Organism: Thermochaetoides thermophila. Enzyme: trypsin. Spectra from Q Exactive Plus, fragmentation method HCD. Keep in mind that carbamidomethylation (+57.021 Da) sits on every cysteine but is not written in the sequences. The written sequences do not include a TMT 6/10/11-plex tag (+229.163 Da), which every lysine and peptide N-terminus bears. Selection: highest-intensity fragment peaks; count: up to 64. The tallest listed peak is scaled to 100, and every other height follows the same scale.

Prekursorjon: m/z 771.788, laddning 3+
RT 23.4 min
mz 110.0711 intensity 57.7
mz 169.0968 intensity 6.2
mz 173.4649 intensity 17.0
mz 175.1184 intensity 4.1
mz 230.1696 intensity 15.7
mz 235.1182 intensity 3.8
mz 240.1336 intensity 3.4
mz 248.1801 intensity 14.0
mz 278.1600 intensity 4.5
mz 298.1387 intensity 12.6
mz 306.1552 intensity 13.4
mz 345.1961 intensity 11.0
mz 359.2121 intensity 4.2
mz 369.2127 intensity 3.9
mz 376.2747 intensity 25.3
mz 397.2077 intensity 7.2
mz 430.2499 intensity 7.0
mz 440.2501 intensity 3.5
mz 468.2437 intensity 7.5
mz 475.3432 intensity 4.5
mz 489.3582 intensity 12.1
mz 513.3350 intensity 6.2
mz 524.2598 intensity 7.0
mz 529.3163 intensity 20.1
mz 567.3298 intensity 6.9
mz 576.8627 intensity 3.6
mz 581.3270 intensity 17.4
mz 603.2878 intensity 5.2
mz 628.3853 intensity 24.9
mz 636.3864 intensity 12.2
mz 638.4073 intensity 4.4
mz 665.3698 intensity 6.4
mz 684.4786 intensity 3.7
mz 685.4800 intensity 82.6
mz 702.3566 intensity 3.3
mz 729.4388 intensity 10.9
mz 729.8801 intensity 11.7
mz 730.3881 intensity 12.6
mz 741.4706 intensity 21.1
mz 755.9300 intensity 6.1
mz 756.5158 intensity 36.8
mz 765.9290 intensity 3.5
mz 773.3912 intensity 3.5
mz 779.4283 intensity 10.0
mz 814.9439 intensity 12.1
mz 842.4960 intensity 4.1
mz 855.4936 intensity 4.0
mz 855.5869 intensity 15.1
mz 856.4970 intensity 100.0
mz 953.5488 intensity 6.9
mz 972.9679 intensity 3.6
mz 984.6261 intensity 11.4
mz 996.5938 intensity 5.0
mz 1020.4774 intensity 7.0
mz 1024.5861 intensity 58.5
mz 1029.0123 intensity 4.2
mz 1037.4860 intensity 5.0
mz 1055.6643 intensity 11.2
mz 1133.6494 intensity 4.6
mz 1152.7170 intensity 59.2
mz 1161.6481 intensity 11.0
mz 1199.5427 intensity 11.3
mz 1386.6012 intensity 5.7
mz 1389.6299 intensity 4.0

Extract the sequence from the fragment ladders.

The precursor appears at m/z 771.788 with charge 3+; its neutral mass is 2312.342 Da.

The y-ion series, read from the C-terminus, with a start of 19.018 (water plus a proton):
y1 376.2747: +357.2569 = K(+229.16)
y2 489.3582: +113.0835 = L/I
y4 685.4800: +196.1218 = a gap (could be P + V, in either order)
y5 756.5158: +71.0358 = A
y6 855.5869: +99.0711 = V
y7 984.6261: +129.0392 = E
y8 1055.6643: +71.0382 = A
y9 1152.7170: +97.0527 = P
Mass difference, last y ion to MH+: 1160.63 = a gap, left open

We read the b series from the N-terminus, starting from a proton (1.007):
b1 359.2121: +358.2048 = E with the terminal +229.16
b2 430.2499: +71.0378 = A
b3 529.3163: +99.0664 = V
b4 628.3853: +99.0690 = V
b5 741.4706: +113.0853 = L/I
b6 856.4970: +115.0264 = D
b7 953.5488: +97.0518 = P
b8 1024.5861: +71.0373 = A
b9 1161.6481: +137.0620 = H

Reading, N- to C-terminus: EAVVLDPAHPAEVA<196.1218>LK (unresolved stretches are given as masses). L = Leu or Ile.

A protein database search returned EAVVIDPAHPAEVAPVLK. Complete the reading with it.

Gap 196.1218 -> PV (196.121)
Total: 2312.351 Da calculated, 2312.342 Da from the precursor.

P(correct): 99%
What each peak is: 376.2747 y1, 489.3582 y2, 685.4800 y4, 756.5158 y5, 855.5869 y6, 984.6261 y7, 1055.6643 y8, 1152.7170 y9, 576.8627 y9(2+), 729.4388 y12(2+), 359.2121 b1, 430.2499 b2, 529.3163 b3, 628.3853 b4, 741.4706 b5, 856.4970 b6, 953.5488 b7, 1024.5861 b8, 1161.6481 b9, 581.3270 b9(2+), 665.3698 b11(2+), 779.4283 b13(2+), 814.9439 b14(2+), 636.3864 y10-H2O(2+), 996.5938 a8, 1133.6494 a9, 169.0968 internal-PA, 235.1182 internal-HP, 298.1387 internal-PAE, 306.1552 internal-PAH, 397.2077 internal-IDPA, 468.2437 internal-PAEVA, 603.2878 internal-PAHPAE, 110.0711 immonium H, 230.1696 cleaved tag